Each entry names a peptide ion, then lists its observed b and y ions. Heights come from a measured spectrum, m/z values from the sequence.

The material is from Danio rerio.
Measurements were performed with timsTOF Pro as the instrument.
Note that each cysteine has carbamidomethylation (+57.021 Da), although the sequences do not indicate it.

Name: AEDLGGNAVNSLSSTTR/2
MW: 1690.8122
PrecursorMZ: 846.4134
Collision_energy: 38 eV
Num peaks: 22
276.167 261 y2
316.114 999 b3
377.214 278 y3
429.198 187 b4
464.246 601 y4
486.219 255 b5
543.241 216 b6
551.278 386 y5
657.284 165 b7
664.362 301 y6
728.321 409 b8
751.394 369 y7
827.389 216 b9
865.437 431 y8
941.432 57 b10
964.506 363 y9
1028.464 125 b11
1035.543 119 y10
1141.548 142 b12
1149.586 216 y11
1206.607 68 y12
1263.629 51 y13

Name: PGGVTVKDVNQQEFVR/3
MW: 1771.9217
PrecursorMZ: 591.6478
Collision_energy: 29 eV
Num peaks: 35
212.103 101 b3
274.187 391 y2
311.171 331 b4
377.708 439 b8^2
403.711 277 y6^2
412.219 196 b5
421.256 682 y3
427.243 371 b9^2
460.733 236 y7^2
484.264 358 b10^2
510.267 189 y8^2
511.287 668 b6
548.293 344 b11^2
550.298 864 y4
612.323 236 b12^2
631.828 709 y10^2
639.382 61 b7
676.844 236 b13^2
678.357 830 y5
681.362 67 y11^2
731.886 439 y12^2
750.378 155 b14^2
754.409 263 b8
781.420 230 y13^2
806.416 412 y6
809.931 61 y14^2
838.442 999 y15^2
853.478 216 b9
920.458 594 y7
967.521 506 b10
1019.527 364 y8
1095.579 203 b11
1134.554 61 y9
1262.649 88 y10
1462.765 182 y12

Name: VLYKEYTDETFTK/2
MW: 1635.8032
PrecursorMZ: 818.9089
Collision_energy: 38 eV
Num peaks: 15
248.160 999 y2
376.223 526 b3
395.229 599 y3
496.277 221 y4
504.318 515 b4
625.319 452 y5
633.361 358 b5
740.346 442 y6
796.424 620 b6
841.394 631 y7
1004.457 210 y8
1012.499 95 b8
1133.500 379 y9
1141.541 494 b9
1261.595 221 y10

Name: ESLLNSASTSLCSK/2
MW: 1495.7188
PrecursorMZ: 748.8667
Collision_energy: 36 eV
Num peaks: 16
330.166 348 b3
394.175 504 y3
443.250 460 b4
507.260 182 y4
557.293 452 b5
594.292 443 y5
644.325 313 b6
695.339 817 y6
715.362 261 b7
782.371 999 y7
802.394 434 b8
853.408 686 y8
940.440 356 y9
1054.483 617 y10
1167.567 78 y11
1280.651 217 y12

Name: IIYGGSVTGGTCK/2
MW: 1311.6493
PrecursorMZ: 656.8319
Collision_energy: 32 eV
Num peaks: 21
227.175 457 b2
307.143 276 y2
390.239 428 b3
408.191 428 y3
447.260 181 b4
465.213 504 y4
504.282 285 b5
522.234 961 y5
591.314 276 b6
623.282 989 y6
690.382 476 b7
722.350 847 y7
791.430 209 b8
809.382 523 y8
848.451 190 b9
866.404 590 y9
905.473 400 b10
923.425 999 y10
1006.520 86 b11
1086.488 752 y11
1199.573 333 y12

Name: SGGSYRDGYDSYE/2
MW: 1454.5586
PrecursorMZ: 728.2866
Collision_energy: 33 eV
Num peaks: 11
311.124 794 y2
398.156 589 y3
513.183 666 y4
608.279 589 b6
723.306 551 b7
780.327 269 b8
943.390 423 b9
1004.396 320 y8
1058.417 999 b10
1145.449 448 b11
1308.513 115 b12

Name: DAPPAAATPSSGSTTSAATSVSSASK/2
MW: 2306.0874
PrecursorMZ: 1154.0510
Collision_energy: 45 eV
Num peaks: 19
284.124 194 b3
381.177 214 b4
392.214 387 y4
452.214 540 b5
479.246 418 y5
523.251 459 b6
578.314 449 y6
594.288 744 b7
665.346 245 y7
695.336 999 b8
766.394 326 y8
792.389 387 b9
837.431 245 y9
879.421 479 b10
908.468 92 y10
966.453 316 b11
1096.548 428 y12
1110.506 581 b13
1428.681 500 y16

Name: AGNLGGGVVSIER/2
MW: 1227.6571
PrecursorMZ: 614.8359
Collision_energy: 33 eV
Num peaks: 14
243.109 169 b3
304.162 69 y2
356.193 107 b4
413.214 54 b5
417.246 133 y3
470.236 18 b6
504.278 278 y4
527.257 44 b7
603.346 268 y5
702.414 145 y6
759.436 117 y7
816.457 293 y8
873.479 999 y9
986.563 268 y10

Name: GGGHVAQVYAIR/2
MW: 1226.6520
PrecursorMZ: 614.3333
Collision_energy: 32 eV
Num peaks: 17
288.203 75 y2
309.131 800 b4
359.240 371 y3
408.199 658 b5
479.236 577 b6
522.303 222 y4
607.295 131 b7
621.372 194 y5
706.363 264 b8
749.430 367 y6
820.468 999 y7
869.426 54 b9
919.536 236 y8
940.464 149 b10
1053.548 23 b11
1056.595 65 y9
1113.616 58 y10